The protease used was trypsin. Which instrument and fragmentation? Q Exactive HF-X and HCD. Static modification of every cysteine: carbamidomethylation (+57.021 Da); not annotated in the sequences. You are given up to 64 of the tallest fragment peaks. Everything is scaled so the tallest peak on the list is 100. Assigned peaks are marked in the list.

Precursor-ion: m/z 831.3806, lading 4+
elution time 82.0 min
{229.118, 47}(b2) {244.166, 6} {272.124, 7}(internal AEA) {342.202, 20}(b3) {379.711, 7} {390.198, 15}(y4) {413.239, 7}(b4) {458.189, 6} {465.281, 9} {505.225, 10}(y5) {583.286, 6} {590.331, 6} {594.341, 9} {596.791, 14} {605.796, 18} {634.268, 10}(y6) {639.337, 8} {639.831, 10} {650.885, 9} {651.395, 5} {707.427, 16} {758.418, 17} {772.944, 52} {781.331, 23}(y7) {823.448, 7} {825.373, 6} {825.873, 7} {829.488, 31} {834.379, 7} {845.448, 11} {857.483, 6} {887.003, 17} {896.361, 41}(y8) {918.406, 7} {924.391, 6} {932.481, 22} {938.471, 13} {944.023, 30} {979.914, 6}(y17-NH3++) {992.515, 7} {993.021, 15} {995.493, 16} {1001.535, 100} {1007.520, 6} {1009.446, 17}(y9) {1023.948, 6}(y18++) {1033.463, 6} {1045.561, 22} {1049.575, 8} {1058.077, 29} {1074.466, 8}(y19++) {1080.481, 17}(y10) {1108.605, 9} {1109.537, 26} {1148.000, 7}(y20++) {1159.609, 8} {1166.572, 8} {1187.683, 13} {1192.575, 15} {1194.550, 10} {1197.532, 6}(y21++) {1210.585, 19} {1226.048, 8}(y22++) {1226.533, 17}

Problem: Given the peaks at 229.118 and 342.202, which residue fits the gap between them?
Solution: Between the peaks lies a gap of 113.084, matching leucine or isoleucine (L/I), for which the residue mass is 113.084.

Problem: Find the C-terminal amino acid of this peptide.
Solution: K (lysine).

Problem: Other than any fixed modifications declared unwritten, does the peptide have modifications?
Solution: Yes. To report: oxidation on M12 and oxidation on M21.

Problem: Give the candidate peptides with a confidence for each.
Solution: DLIAEASTAGVM[Oxidation]TAQTKDEFM[Oxidation]ALDFEDGEGK
Estimated confidence: 99%

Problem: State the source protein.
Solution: alkaline phosphatase (Esi_0002_0097, D7FQ12), residues 241 to 271.